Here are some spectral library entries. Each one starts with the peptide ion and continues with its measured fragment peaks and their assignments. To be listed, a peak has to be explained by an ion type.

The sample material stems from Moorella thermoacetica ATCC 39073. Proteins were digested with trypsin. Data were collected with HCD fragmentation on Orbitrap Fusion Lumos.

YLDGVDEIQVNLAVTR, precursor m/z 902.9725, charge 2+
136.076 52 immonium Y
175.119 25 y1
200.140 9 internal-QV-CO
228.135 12 internal-QV
242.150 21 internal-IQ
245.078 7 internal-DE
249.160 44 a2
272.125 12 internal-DGV
276.168 13 y2
277.156 8 b2
341.220 7 internal-IQV
375.237 9 y3
387.151 15 internal-DGVD
446.272 14 y4
559.361 7 y5
673.403 36 y6
772.468 35 y7
883.502 12 y8-NH3
900.529 77 y8
1013.613 48 y9
1142.653 35 y10
1240.666 6 y11-NH3
1257.674 100 y11
1356.750 15 y12
1413.765 21 y13
1511.767 9 b14-H2O
1528.801 53 y14
ID confidence: very strong, 99%